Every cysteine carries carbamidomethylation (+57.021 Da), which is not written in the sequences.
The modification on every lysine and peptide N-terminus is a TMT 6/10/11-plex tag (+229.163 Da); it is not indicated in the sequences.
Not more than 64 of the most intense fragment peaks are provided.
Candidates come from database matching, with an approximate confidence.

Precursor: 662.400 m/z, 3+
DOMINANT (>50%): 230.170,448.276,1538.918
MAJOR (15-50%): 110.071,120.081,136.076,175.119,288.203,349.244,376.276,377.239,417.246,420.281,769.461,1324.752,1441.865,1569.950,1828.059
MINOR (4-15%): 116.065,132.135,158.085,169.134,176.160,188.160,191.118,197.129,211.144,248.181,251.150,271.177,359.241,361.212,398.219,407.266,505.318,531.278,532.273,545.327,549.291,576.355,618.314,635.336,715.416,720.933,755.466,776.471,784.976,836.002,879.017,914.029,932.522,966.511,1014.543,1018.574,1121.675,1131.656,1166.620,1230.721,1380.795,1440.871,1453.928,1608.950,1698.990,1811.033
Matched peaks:
y1 +R	175.12
y2 +L	288.20
y3 +E	417.25
y4 +D	532.27
y6 +KE	1018.57
y7 +I	1131.66
y8 +V	1230.72
y10 +PL	1440.87
y10++	720.93
y11++ +P	769.46
y12 +A	1608.95
b1 +F	377.24
b2 +A	448.28
b3 +P	545.33
b5 +PL	755.47
b9	1453.93
b10++ +D	784.98
y2-NH3	271.18
a1	349.24
a2	420.28
int. PL	211.14
int. PPLV	407.27
int. IKED	715.42
imm. F	120.08
intact tag	230.17
Proposed peptide: FAPPLVIKEDELR
Match probability: 0.99
Other possibilities: none
Theoretical neutral mass: 1984.1763 Da | Share of listed intensity explained: 53% | Bond coverage: 10 of 12 | Protein match: Ornithine aminotransferase, mitochondrial (OAT, P04181) | Species: Homo sapiens

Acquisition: Sample origin: Homo sapiens. The study measures time-resolved protein secretion of the hepatocyte cell lines HepG2 and HepaRG after acute-phase stimulation with IL1b or IL6, using short serum-free collection windows over several days. It also tests ADAM and matrix metalloprotease inhibitors, such as TAPI-0, for their effect on cell surface shedding. Samples were multiplexed with TMT labels. Recorded for this sample: material: secretome (cell culture supernatant). enzyme=trypsin. Spectra were acquired on Q Exactive.